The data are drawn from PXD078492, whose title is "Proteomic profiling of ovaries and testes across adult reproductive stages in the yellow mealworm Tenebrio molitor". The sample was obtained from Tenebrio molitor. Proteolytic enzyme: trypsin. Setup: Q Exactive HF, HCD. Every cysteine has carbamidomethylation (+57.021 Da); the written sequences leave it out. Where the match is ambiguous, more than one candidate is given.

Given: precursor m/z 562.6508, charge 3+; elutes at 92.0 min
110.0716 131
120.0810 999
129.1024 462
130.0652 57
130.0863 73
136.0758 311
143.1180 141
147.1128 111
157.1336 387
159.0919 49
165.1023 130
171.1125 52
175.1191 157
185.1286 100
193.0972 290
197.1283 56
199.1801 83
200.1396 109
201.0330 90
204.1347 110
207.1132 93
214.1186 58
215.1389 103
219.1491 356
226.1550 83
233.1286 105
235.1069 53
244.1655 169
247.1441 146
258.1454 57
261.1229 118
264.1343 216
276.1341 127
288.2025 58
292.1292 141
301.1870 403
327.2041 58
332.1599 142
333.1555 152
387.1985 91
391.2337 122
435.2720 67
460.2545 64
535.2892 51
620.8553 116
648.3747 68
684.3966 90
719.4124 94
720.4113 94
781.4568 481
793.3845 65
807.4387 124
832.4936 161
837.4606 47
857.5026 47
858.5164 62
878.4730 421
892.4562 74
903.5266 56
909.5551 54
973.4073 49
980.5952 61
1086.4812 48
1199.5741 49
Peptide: FQGIPYAKPPIGELR (0.50); or FQGIPYAKPPLGELR (0.50)
I/L variants: identical fragment masses.
Measured neutral mass: 1684.931 Da
Peak labels, assuming the first:
110.0716 131 unknown
120.0810 999 imm. F
129.1024 462 unknown
130.0652 57 unknown
130.0863 73 unknown
136.0758 311 imm. Y
143.1180 141 unknown
147.1128 111 unknown
157.1336 387 unknown
159.0919 49 unknown
165.1023 130 unknown
171.1125 52 unknown
175.1191 157 y1
185.1286 100 unknown
193.0972 290 unknown
197.1283 56 unknown
199.1801 83 unknown
200.1396 109 unknown
201.0330 90 unknown
204.1347 110 unknown
207.1132 93 unknown
214.1186 58 unknown
215.1389 103 unknown
219.1491 356 unknown
226.1550 83 unknown
233.1286 105 unknown
235.1069 53 unknown
244.1655 169 unknown
247.1441 146 unknown
258.1454 57 unknown
261.1229 118 unknown
264.1343 216 unknown
276.1341 127 b2
288.2025 58 y2
292.1292 141 unknown
301.1870 403 unknown
327.2041 58 unknown
332.1599 142 internal PYA
333.1555 152 b3
387.1985 91 unknown
391.2337 122 y7^2
435.2720 67 unknown
460.2545 64 internal PYAK
535.2892 51 unknown
620.8553 116 y11^2
648.3747 68 unknown
684.3966 90 y6
719.4124 94 unknown
720.4113 94 unknown
781.4568 481 y7
793.3845 65 unknown
807.4387 124 unknown
832.4936 161 unknown
837.4606 47 unknown
857.5026 47 unknown
858.5164 62 unknown
878.4730 421 unknown
892.4562 74 unknown
903.5266 56 unknown
909.5551 54 y8
973.4073 49 unknown
980.5952 61 y9
1086.4812 48 unknown
1199.5741 49 unknown